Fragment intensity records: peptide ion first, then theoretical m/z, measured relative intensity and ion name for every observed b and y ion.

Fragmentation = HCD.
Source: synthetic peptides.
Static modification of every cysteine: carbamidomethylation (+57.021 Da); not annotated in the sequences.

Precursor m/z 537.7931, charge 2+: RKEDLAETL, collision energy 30
132.102	24	y1
233.150	95	y2
285.203	2	b2
321.682	2	b5(2+)
357.201	6	b6(2+)
362.192	4	y3
414.246	4	b3
421.722	42	b7(2+)
472.246	67	b8(2+)
529.273	49	b4
546.313	2	y5
642.357	20	b5
713.394	46	b6
842.437	100	b7
943.484	11	b8

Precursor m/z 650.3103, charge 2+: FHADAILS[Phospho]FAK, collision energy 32
147.113	15	y1
218.150	8	y2
285.135	100	b2
356.172	19	b3
365.218	5	y3
471.199	5	b4
508.247	2	y9(2+)
542.236	9	b5
576.776	3	y10(2+)
655.320	11	b6
768.404	3	b7
1015.486	8	y9

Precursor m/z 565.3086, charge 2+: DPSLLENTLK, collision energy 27
147.113	6	y1
213.087	19	b2
260.197	3	y2
300.119	30	b3
359.211	4	y6(2+)
361.245	3	y3
413.203	12	b4
459.269	3	y8(2+)
475.287	12	y4
507.795	34	y9(2+)
526.287	11	b5
604.330	42	y5
655.330	3	b6
717.414	100	y6
830.498	34	y7
870.420	2	b8
917.530	52	y8
983.504	1	b9

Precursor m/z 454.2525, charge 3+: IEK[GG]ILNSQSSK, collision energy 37
147.113	31	y1
225.121	1	y4(2+)
234.145	43	y2
243.134	44	b2
268.637	1	y5(2+)
321.177	100	y3
356.224	21	b5(2+)
449.235	23	y4
485.272	68	b3
536.267	88	y5
598.356	22	b4
650.310	89	y6
711.440	3	b5
763.394	52	y7
876.479	20	y8

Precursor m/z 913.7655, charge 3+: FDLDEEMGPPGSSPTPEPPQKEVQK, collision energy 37
147.113	10	y1
263.103	44	b2
275.171	9	y2
374.240	12	y3
376.187	4	b3
428.748	8	y7(2+)
477.274	32	y8(2+)
491.214	11	b4
503.282	11	y4
590.322	3	y10(2+)
620.256	3	b5
631.377	10	y5
749.299	3	b6
759.436	4	y6
853.441	12	y16(2+)
856.489	17	y7
901.968	37	y17(2+)
930.479	12	y18(2+)
953.541	100	y8
1082.584	3	y9
1179.637	25	y10
1280.684	4	y11
1377.737	13	y12
1464.769	6	y13
1608.823	5	y15
1705.875	9	y16